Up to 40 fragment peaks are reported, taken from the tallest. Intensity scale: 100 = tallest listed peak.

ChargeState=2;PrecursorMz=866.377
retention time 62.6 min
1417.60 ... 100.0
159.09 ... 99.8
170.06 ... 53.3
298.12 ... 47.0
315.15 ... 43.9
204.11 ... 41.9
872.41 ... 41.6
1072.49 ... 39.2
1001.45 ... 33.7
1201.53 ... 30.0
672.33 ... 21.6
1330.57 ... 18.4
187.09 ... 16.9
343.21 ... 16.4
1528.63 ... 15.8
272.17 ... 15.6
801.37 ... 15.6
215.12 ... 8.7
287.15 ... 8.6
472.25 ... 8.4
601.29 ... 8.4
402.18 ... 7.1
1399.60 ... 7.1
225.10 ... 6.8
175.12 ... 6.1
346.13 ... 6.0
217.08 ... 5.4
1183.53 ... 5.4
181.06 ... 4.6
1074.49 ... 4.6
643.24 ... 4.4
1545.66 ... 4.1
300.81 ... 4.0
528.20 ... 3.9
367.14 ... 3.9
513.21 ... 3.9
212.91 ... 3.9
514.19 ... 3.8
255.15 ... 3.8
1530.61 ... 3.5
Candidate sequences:
1. WQSEEAEAEAEEAPR - confident
Mods: none; Elemental formula: C72H106N20O30; Calculated monoisotopic mass: 1730.7384 Da; Cleavages seen: 14 of 14; From protein: LIM domain and actin-binding protein 1 (Lima1, F1LR10); Location: 651-665; Protein's organism: Rattus norvegicus; Precursor neutral mass: 1730.739 Da
Matched peaks:
175.12: y1 +R
272.17: y2 +P
343.21: y3 +A
472.25: y4 +E
601.29: y5 +E
672.33: y6 +A
801.37: y7 +E
872.41: y8 +A
1001.45: y9 +E
1072.49: y10 +A
1201.53: y11 +E
1330.57: y12 +E
1417.60: y13 +S
1545.66: y14 +Q
315.15: b2 +WQ
402.18: b3 +S
255.15: y2-17
1183.53: y11-18
1399.60: y13-18
1528.63: y14-17
298.12: b2-17
513.21: b4-18
514.19: b4-17
643.24: b5-17
287.15: a2
217.08: int. SE
346.13: int. SEE
159.09: W immonium

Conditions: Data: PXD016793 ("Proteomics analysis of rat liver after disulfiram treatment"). Organism: Rattus norvegicus. Recorded for this sample: strain: Sprague-Dawley; material: liver; treatment: disulfiram; dose: 100 mg/kg body weight; medium: standard diet; time: 12 weeks. Protease: trypsin. Mass spectrometer Q Exactive, fragmentation HCD.